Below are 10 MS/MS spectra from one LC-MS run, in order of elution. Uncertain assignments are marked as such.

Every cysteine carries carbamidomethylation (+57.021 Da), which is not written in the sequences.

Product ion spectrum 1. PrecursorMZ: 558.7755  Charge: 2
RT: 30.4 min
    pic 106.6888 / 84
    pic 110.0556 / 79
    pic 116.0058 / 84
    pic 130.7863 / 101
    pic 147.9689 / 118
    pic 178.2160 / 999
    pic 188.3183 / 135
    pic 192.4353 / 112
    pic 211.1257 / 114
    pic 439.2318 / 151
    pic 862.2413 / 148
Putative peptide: YGNTK(+114.04)TYR (confidence 0.45)
Annotation:
  439.2318 y3

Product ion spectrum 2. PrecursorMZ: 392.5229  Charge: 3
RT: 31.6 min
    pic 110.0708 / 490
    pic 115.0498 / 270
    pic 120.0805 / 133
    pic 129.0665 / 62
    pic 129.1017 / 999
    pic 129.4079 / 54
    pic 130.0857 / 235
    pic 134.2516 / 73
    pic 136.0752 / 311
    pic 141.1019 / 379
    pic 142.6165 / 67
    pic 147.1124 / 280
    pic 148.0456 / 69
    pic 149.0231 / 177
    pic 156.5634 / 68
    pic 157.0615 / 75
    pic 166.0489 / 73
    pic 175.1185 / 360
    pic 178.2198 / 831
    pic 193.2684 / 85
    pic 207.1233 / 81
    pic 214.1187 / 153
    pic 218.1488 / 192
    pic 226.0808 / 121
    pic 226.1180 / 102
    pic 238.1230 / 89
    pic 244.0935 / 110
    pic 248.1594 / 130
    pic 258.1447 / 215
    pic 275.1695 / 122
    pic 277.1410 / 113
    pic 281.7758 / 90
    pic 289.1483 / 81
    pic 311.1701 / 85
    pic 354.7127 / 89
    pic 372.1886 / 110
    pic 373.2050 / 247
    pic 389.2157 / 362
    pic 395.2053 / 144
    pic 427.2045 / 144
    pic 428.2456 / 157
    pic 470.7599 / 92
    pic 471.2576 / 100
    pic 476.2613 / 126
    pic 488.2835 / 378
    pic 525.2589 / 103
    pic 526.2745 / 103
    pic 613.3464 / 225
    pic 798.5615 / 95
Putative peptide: unidentified

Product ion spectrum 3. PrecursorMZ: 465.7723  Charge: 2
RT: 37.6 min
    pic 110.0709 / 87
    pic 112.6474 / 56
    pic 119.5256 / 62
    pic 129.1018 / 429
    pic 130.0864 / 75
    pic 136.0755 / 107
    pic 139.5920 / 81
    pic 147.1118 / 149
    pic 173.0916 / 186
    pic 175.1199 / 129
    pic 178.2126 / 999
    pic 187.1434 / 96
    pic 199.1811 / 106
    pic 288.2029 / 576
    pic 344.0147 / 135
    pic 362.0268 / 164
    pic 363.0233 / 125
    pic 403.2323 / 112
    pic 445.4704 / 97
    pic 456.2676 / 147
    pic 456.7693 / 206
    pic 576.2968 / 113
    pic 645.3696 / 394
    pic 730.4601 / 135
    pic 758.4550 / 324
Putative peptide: ATIK(+114.04)DIR (confidence 0.90); ATIK(+114.04)DLR (confidence 0.05)
PTMs: a diglycine remnant of ubiquitin on K4
Formula: C39H71N13O13
Annotation (top candidate):
  173.0916 b2
  175.1199 y1
  288.2029 y2
  403.2323 y3
  456.7693 p-H2O++
  645.3696 y4
  758.4550 y5

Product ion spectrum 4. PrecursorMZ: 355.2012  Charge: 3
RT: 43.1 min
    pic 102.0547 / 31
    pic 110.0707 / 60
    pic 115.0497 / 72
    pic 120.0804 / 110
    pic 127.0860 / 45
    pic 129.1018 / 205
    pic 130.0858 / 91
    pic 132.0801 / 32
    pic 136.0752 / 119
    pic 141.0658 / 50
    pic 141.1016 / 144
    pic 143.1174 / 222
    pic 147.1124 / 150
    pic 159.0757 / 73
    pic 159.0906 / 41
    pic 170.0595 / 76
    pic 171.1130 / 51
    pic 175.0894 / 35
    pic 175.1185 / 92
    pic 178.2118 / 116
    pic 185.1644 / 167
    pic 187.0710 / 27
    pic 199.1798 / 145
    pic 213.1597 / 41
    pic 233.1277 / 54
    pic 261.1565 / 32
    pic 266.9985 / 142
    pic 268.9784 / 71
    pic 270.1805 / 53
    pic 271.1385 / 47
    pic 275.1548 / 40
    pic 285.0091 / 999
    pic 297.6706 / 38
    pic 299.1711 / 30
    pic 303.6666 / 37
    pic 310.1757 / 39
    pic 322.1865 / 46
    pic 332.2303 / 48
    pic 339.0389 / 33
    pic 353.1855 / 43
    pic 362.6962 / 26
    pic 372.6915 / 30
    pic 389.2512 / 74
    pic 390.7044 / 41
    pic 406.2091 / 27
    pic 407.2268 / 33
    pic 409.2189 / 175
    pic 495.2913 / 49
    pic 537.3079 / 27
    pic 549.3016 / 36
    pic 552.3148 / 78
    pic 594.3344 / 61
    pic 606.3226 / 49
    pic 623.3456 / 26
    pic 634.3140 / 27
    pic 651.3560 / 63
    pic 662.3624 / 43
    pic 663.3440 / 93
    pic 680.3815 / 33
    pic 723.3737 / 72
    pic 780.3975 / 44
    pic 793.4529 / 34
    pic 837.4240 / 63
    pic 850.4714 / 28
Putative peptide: IIGEK(+114.04)SFR (confidence 0.95)
PTMs: a diglycine remnant of ubiquitin on K5
Formula: C47H78N14O14
Annotation:
  102.0547 Imm-E
  120.0804 Imm-F
  175.1185 y1
  199.1798 a2
  322.1865 y2
  390.7044 y5++
  409.2189 y3
  651.3560 y4
  780.3975 y5
  837.4240 y6

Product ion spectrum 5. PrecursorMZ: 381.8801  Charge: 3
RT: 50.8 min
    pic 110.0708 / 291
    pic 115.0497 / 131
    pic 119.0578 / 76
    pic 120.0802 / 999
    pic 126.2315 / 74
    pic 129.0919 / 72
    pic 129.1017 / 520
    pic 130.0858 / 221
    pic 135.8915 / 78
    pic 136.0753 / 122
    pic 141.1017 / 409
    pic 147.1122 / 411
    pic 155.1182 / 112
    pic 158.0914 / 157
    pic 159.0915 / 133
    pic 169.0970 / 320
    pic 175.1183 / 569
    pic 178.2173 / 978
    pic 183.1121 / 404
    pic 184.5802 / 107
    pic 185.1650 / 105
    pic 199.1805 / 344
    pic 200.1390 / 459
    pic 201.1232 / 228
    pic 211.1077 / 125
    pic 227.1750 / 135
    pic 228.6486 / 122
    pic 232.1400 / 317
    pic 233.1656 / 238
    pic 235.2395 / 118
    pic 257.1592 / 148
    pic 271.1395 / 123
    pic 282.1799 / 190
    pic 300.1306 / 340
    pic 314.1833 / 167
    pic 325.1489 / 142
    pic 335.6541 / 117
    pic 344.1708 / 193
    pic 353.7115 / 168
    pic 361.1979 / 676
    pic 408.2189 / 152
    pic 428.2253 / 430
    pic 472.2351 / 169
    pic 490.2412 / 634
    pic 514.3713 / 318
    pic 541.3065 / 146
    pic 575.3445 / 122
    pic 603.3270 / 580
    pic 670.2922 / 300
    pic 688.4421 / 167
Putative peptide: AK(+114.04)NIIEWR (confidence 0.95)
PTMs: a diglycine remnant of ubiquitin on K2
Formula: C51H82N16O14
Annotation:
  158.0914 y1-NH3
  159.0915 Imm-W
  175.1183 y1
  314.1833 b2
  344.1708 y2-NH3
  361.1979 y2
  428.2253 b3
  472.2351 y3-H2O
  490.2412 y3
  541.3065 b4
  603.3270 y4

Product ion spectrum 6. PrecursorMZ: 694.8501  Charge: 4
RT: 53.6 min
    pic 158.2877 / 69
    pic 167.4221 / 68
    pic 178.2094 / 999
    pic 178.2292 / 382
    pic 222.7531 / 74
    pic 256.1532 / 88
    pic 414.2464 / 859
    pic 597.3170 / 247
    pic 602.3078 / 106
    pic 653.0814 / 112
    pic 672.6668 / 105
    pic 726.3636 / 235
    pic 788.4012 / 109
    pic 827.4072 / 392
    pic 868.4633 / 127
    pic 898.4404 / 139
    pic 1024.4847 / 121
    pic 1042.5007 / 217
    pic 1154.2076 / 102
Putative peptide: no reliable match

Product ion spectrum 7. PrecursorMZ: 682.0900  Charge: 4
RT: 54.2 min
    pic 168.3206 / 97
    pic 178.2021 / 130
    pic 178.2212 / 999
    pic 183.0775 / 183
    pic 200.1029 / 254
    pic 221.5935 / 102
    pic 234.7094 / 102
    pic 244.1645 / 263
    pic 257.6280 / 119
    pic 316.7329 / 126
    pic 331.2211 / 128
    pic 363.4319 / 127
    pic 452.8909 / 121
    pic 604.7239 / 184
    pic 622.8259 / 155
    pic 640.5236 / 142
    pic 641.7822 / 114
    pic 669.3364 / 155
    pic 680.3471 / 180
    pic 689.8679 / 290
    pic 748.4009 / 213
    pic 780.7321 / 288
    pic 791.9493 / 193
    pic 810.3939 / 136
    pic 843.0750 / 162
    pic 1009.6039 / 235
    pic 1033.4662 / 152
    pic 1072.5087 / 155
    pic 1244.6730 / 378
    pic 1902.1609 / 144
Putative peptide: unassigned

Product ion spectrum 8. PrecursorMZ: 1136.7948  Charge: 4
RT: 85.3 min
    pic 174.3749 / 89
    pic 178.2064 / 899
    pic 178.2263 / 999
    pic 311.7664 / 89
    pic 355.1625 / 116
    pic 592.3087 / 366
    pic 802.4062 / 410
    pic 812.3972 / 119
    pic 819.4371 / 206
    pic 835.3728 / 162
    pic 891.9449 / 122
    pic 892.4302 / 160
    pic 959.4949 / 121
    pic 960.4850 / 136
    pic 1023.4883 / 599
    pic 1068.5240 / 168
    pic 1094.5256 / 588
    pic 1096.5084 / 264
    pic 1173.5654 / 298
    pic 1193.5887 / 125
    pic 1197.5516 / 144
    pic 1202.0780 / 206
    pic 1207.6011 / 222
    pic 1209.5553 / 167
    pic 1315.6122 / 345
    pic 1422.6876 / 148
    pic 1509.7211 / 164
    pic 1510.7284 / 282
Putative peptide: unassigned

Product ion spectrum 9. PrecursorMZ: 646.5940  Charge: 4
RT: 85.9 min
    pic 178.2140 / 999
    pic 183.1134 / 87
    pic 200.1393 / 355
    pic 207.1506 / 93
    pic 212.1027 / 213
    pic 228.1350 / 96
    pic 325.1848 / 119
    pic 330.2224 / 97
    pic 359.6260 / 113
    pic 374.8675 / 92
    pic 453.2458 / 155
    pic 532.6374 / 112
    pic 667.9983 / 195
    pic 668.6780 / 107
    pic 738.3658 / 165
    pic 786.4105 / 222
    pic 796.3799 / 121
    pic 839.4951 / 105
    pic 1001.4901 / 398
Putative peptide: NLILKPGGSLDGMDMLHNFLK(+114.04)R (confidence 0.60)
Annotation:
  200.1393 a2
  212.1027 int PGG
  228.1350 b2
  667.9983 y17+++
  738.3658 y11++
  1001.4901 y17++

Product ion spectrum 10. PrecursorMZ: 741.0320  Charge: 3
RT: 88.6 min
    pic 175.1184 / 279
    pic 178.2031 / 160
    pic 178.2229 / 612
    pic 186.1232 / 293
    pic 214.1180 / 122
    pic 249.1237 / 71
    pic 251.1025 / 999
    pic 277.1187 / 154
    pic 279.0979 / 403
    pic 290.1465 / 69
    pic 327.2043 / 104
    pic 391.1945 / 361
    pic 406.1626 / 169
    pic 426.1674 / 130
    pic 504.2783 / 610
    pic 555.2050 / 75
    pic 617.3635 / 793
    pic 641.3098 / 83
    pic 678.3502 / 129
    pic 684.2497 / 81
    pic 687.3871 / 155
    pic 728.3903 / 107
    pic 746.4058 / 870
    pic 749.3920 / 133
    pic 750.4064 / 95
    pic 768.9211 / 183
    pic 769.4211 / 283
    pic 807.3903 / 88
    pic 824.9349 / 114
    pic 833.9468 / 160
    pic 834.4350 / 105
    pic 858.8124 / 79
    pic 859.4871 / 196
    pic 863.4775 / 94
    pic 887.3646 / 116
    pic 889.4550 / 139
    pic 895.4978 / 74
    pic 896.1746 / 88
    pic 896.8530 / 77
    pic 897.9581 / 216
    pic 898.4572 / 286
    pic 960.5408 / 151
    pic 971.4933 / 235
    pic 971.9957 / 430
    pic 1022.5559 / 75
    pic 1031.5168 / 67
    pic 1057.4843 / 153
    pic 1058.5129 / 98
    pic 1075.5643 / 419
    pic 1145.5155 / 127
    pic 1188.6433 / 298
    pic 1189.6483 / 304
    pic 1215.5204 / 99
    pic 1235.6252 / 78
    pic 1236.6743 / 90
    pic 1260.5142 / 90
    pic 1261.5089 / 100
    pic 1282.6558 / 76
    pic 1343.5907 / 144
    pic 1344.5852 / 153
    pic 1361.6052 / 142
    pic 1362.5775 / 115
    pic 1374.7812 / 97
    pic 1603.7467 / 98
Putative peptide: no reliable match
Some peaks fit a peptide that may have been co-isolated: DYFEEYGKIDTIEIITDR/3 at m/z 740.70, with y1 175.1184, b2 279.0979, y2 290.1465, y3 391.1945, b3 426.1674, y4 504.2783, b4 555.2050, y5 617.3635, b5 684.2497, y6 746.4058, y7 859.4871, y8 960.5408, y9 1075.5643, b9 1145.5155, y10 1188.6433

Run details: Material from Homo sapiens was analysed. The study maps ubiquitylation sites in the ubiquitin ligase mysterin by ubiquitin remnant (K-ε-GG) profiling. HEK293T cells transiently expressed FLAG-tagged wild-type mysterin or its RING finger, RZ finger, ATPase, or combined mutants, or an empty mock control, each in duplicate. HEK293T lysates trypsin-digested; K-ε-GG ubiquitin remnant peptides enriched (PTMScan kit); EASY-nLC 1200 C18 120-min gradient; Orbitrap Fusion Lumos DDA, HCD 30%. Conditions of this sample: strain: HEK293T; material: cells; genotype: mysterin RING finger mutant (H4014N) overexpression; extract: K-ε-GG ubiquitin remnant peptide enrichment. Enzymatic digestion was performed using trypsin. Tandem mass spectra were obtained on Orbitrap Fusion Lumos by means of HCD fragmentation.